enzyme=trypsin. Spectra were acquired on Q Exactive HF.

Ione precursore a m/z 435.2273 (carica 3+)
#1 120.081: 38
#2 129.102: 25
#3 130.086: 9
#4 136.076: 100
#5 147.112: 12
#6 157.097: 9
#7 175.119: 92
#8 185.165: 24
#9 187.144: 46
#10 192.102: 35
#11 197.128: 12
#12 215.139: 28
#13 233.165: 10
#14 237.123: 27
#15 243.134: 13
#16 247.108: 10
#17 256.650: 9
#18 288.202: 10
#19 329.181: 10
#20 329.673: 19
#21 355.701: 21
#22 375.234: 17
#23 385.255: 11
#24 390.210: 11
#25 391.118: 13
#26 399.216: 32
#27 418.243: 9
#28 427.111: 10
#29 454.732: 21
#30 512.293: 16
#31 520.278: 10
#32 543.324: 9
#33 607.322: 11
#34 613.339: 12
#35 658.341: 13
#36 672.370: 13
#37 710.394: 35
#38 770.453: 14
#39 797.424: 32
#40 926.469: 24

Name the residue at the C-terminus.
It is arginine (R).

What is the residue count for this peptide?
It has 11 residues.

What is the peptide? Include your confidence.
  YTLESPTHSLR [99%]

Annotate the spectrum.
imm(Y) (136.076) | y1 (175.119) | int. TL-CO (187.144) | int. TL-H2O (197.128) | int. TL (215.139) | a2 (237.123) | int. LE (243.134) | b2-H2O (247.108) | y4²⁺ (256.650) | y2 (288.202) | y6²⁺ (355.701) | y3 (375.234) | y7-H2O²⁺ (390.210) | y7²⁺ (399.216) | y8-H2O²⁺ (454.732) | y4 (512.293) | y9²⁺ (520.278) | y5 (613.339) | y6 (710.394) | y7 (797.424) | y8 (926.469)

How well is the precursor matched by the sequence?
Calculated m/z: 435.2262; error: +2.5 ppm.

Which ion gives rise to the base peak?
Identity of m/z 136.076: imm(Y) - the immonium ion of tyrosine.